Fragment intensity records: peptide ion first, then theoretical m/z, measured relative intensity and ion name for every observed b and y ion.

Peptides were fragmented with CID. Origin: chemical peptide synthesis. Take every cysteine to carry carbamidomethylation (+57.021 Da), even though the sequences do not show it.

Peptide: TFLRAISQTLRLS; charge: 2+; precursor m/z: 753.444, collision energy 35
249.123 / 30 = b2
362.207 / 10 = b3
375.235 / 20 = y3
488.319 / 40 = y4
494.793 / 80 = y9++
509.788 / 20 = b9++
518.309 / 90 = b4
572.844 / 80 = y10++
589.346 / 80 = b5
629.385 / 50 = y11++
644.380 / 999 = b11++
700.922 / 240 = b12++
702.430 / 180 = b6
702.920 / 70 = y12++
717.425 / 60 = y6
789.462 / 50 = b7
804.457 / 200 = y7
917.520 / 220 = b8
988.579 / 290 = y9
1018.568 / 90 = b9
1131.652 / 80 = b10

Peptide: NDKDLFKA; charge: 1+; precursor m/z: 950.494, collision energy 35
358.172 / 30 = b3
473.199 / 120 = b4
478.302 / 120 = y4
586.283 / 360 = b5
593.329 / 150 = y5
721.424 / 599 = y6
733.352 / 999 = b6
836.451 / 90 = y7
861.446 / 749 = b7

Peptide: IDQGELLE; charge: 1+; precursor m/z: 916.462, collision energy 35
357.177 / 10 = b3
543.241 / 110 = b5
560.293 / 20 = y5
656.325 / 430 = b6
688.351 / 90 = y6
769.409 / 999 = b7
803.378 / 20 = y7

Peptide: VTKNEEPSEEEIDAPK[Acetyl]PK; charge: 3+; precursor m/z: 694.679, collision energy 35
244.166 / 160 = y2
256.166 / 10 = y4++
286.656 / 20 = b5++
291.684 / 10 = y5++
329.218 / 20 = b3
349.198 / 20 = y6++
399.703 / 30 = b7++
405.740 / 50 = y7++
414.271 / 80 = y3
443.261 / 90 = b4
470.261 / 50 = y8++
507.741 / 80 = b9++
511.324 / 999 = y4
534.782 / 40 = y9++
572.304 / 340 = b5
582.361 / 599 = y5
599.304 / 50 = y10++
636.783 / 599 = b11++
642.820 / 60 = y11++
701.346 / 220 = b6
750.839 / 380 = b13++
755.867 / 100 = y13++
786.357 / 769 = b14++
798.399 / 50 = b7
810.472 / 350 = y7
820.388 / 30 = y14++
834.884 / 40 = b15++
877.410 / 30 = y15++
885.431 / 70 = b8
919.936 / 470 = b16++
939.515 / 170 = y8
941.457 / 140 = y16++
968.463 / 50 = b17++
991.981 / 40 = y17++
1014.474 / 130 = b9
1068.557 / 60 = y9
1143.516 / 100 = b10
1197.600 / 10 = y10
1272.559 / 60 = b11
1284.632 / 10 = y11
1385.643 / 10 = b12

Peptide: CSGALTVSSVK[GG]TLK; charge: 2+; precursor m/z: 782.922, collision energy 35
248.070 / 30 = b2
260.197 / 30 = y2
305.091 / 60 = b3
361.245 / 100 = y3
376.129 / 110 = b4
438.761 / 40 = y7++
488.295 / 10 = y8++
489.213 / 150 = b5
538.819 / 50 = y9++
590.260 / 90 = b6
595.361 / 60 = y10++
602.803 / 30 = b11++
603.382 / 270 = y4
630.880 / 60 = y11++
653.327 / 130 = b12++
659.390 / 130 = y12++
689.329 / 170 = b7
702.451 / 160 = y5
709.869 / 70 = b13++
776.361 / 20 = b8
789.483 / 190 = y6
863.393 / 30 = b9
876.515 / 999 = y7
962.461 / 60 = b10
975.583 / 480 = y8
1076.631 / 839 = y9
1189.715 / 260 = y10
1204.599 / 130 = b11
1260.752 / 30 = y11
1305.647 / 30 = b12
1317.774 / 50 = y12
1418.731 / 80 = b13

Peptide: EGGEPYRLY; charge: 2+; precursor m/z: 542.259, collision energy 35
182.081 / 230 = y1
187.071 / 250 = b2
244.093 / 10 = b3
295.165 / 80 = y2
356.195 / 320 = y5++
373.135 / 140 = b4
449.227 / 10 = y7++
451.266 / 230 = y3
614.330 / 50 = y4
633.251 / 10 = b6
711.382 / 999 = y5
789.353 / 30 = b7
840.425 / 10 = y6
897.446 / 10 = y7
902.437 / 110 = b8

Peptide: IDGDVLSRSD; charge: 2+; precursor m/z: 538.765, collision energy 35
221.077 / 141 = y2
229.118 / 169 = b2
286.140 / 28 = b3
289.151 / 14 = y5++
377.178 / 197 = y3
396.198 / 42 = y7++
401.167 / 183 = b4
424.709 / 56 = y8++
428.730 / 239 = b8++
464.210 / 760 = y4
472.246 / 859 = b9++
482.223 / 310 = y9++
500.235 / 661 = b5
577.294 / 999 = y5
613.319 / 295 = b6
676.362 / 352 = y6
700.351 / 70 = b7
791.389 / 56 = y7
848.411 / 563 = y8
856.452 / 267 = b8
943.484 / 28 = b9
963.438 / 141 = y9

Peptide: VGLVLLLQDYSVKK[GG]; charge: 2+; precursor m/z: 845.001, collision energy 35
261.156 / 170 = y1
270.181 / 100 = b3
369.250 / 90 = b4
389.251 / 529 = y2
482.334 / 230 = b5
488.319 / 170 = y3
575.351 / 360 = y4
595.418 / 440 = b6
604.338 / 30 = y9++
660.880 / 60 = y10++
708.502 / 330 = b7
710.414 / 110 = y11++
714.927 / 20 = b13++
738.414 / 460 = y5
766.956 / 40 = y12++
795.467 / 30 = y13++
836.560 / 120 = b8
853.441 / 280 = y6
951.587 / 190 = b9
981.500 / 799 = y7
1094.584 / 999 = y8
1114.651 / 200 = b10
1201.683 / 60 = b11
1207.668 / 549 = y9
1300.751 / 80 = b12
1320.752 / 350 = y10
1419.821 / 20 = y11
1428.846 / 50 = b13

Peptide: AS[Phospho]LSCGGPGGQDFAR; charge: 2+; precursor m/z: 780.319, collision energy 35
246.156 / 90 = y2
352.127 / 20 = b3
393.224 / 330 = y3
424.206 / 30 = y8++
439.159 / 30 = b4
481.228 / 10 = y10++
508.251 / 350 = y4
561.243 / 240 = y11++
599.190 / 40 = b5
604.759 / 240 = y12++
636.310 / 130 = y5
656.211 / 20 = b6
661.301 / 360 = y13++
693.331 / 360 = y6
713.232 / 100 = b7
744.800 / 180 = y14++
750.353 / 70 = y7
847.406 / 999 = y8
867.307 / 20 = b9
904.427 / 440 = y9
924.328 / 20 = b10
961.449 / 809 = y10
1052.387 / 60 = b11
1121.479 / 440 = y11
1167.414 / 120 = b12
1208.511 / 270 = y12
1314.482 / 20 = b13
1385.519 / 60 = b14

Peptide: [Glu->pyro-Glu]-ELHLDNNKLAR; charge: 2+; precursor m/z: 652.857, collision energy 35
246.156 / 80 = y2
359.240 / 120 = y3
362.182 / 739 = b3
472.270 / 70 = y8++
475.266 / 190 = b4
487.335 / 90 = y4
540.799 / 659 = y9++
565.801 / 20 = b10++
590.293 / 450 = b5
597.341 / 10 = y10++
601.378 / 130 = y5
704.336 / 80 = b6
715.421 / 669 = y6
818.379 / 80 = b7
830.448 / 999 = y7
943.532 / 539 = y8
946.474 / 70 = b8
1059.558 / 30 = b9
1130.595 / 100 = b10